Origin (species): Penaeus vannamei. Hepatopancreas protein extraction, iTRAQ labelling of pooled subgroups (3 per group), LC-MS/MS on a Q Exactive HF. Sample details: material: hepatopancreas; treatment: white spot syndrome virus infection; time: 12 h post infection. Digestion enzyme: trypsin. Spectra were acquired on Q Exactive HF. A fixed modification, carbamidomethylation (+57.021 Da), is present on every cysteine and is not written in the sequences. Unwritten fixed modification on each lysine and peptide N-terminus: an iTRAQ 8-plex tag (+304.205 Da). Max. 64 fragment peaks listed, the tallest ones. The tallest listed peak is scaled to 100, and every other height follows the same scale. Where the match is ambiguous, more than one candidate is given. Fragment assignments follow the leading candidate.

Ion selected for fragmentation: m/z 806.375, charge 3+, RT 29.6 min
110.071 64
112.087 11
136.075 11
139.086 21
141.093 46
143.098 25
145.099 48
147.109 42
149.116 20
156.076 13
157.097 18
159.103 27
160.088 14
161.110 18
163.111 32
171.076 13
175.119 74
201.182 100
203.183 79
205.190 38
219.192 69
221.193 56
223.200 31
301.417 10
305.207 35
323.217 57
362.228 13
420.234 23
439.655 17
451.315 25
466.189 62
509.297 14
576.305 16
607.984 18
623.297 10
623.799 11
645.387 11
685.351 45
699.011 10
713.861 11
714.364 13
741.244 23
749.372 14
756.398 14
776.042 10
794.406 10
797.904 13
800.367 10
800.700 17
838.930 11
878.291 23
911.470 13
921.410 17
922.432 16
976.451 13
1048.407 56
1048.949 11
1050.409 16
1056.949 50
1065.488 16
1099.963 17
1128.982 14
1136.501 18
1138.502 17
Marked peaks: 110.071 immonium H, 112.087 immonium R-NH3, 136.075 immonium Y, 175.119 y1, 439.655 y6²⁺, 466.189 y3, 685.351 b6²⁺, 713.861 b7²⁺, 714.364 b7²⁺ M+1, 741.244 y5, 800.367 parent-H2O³⁺, 800.700 parent-NH3³⁺, 838.930 b9²⁺, 878.291 y6, 976.451 b11²⁺, 1048.407 y8
Peptide call: CKPN(-nh3)YDGIHCDMCR
Chance of being right: 0.35
Also possible: none of these (0.65)